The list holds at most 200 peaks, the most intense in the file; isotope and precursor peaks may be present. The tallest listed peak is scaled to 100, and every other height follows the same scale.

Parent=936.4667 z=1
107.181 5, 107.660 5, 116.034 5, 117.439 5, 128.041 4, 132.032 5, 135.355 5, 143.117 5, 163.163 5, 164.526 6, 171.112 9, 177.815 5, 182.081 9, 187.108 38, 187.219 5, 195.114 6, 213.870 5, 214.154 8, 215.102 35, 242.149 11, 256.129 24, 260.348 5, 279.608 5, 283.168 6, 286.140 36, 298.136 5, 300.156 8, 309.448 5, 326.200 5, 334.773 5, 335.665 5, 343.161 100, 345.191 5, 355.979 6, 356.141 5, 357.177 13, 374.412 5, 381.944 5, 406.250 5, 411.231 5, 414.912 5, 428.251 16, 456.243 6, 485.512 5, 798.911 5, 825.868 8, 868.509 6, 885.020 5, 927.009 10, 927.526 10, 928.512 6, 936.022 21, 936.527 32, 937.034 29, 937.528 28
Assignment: DVAGIIADY
Probability correct: 0.99
PTMs: none
Monoisotopic mass: 935.4600 Da
Precursor error: -0.6 ppm
Explained intensity: 43%
Bonds covered: 5 of 8
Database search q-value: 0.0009
From protein: Beta-citrylglutamate synthase B (RIMKLB, Q9ULI2)
Position in protein: 294-302
What each peak is:
| m/z | ion |
|---|---|
| 182.081 | y1+ |
| 215.102 | b2+ |
| 286.140 | b3+ |
| 343.161 | b4+ |
| 456.243 | b5+ |
| 187.108 | a2+ |
| 428.251 | a5+ |
| 143.117 | int. VA-CO |
| 171.112 | int. VA |
| 242.149 | int. AGI |
| 300.156 | int. IAD |

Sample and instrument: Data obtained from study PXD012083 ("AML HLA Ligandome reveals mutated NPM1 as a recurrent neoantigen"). Sample from Homo sapiens. The sample: material: peripheral blood mononuclear cells; clinical group: acute myeloid leukemia; extract: HLA-bound peptides (immunoprecipitation). No protease was used to prepare these peptides. Fragmentation | HCD.